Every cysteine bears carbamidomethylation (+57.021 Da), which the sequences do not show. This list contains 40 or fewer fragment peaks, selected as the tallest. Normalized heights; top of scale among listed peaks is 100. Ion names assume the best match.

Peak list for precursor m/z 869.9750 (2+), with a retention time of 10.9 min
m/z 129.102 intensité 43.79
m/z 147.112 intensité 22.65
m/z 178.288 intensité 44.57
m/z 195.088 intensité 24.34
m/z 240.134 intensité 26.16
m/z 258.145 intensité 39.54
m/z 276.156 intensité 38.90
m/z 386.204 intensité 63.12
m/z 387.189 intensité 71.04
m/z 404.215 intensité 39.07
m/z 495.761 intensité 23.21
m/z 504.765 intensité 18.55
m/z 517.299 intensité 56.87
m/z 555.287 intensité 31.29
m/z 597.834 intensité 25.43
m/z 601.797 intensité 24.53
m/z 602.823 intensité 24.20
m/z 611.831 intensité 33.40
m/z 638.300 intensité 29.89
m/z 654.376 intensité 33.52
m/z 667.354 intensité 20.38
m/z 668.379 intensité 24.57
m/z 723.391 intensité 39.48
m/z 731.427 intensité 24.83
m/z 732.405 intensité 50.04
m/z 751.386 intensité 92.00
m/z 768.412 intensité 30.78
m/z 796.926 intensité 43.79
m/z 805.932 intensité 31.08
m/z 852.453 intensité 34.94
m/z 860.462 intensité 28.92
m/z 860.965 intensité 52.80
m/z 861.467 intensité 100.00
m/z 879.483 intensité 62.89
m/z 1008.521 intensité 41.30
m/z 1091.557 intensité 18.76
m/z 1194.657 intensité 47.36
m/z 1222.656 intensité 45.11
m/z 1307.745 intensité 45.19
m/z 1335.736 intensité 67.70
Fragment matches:
147.112: y1
276.156: y2
404.215: y3
517.299: y4
731.427: y6
195.088: b2
638.300: b6
751.386: b7
879.483: b8
1008.521: b9
504.765: b9²⁺
555.287: b10²⁺
1222.656: b11
611.831: b11²⁺
1335.736: b12
668.379: b12²⁺
732.405: b13²⁺
796.926: b14²⁺
129.102: y1-H2O
258.145: y2-H2O
386.204: y3-H2O
387.189: y3-NH3
495.761: b9-H2O²⁺
1091.557: b10-H2O
602.823: b11-H2O²⁺
723.391: b13-H2O²⁺
1194.657: a11
1307.745: a12
860.965: precursor-H2O²⁺
861.467: precursor-NH3²⁺
Putative peptide: GHRESALKETLLQEK
ID confidence: high, 99%
Molecular formula: C74H127N23O25 | Error: -1.1 ppm | Explained intensity: 81% | Protein match: Bromodomain adjacent to zinc finger domain protein 1A (Baz1a, O88379) | Observed mass: 1737.935 Da | Residues the ladder does not order: G1-H2, R3-A6

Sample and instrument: The sample was prepared from Mus musculus. The digestion used trypsin. Recorded with HCD fragmentation (instrument: LTQ Orbitrap Elite).